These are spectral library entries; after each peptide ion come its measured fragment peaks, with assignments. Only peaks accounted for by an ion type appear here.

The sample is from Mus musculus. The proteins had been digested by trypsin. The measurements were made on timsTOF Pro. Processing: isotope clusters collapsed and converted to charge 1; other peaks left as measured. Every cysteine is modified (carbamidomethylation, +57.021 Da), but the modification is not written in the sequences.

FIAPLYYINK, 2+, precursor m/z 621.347
233.161; 2157 <a2> | 332.201; 1675 <b3> | 374.235; 2522 <y3> | 455.751; 2369 <y7(2+)> | 537.299; 2769 <y4>
700.362; 3628 <y5> | 910.514; 10000 <y7> | 981.527; 1506 <b8> | 982.534; 1716 <b8+i>
Confidence: confident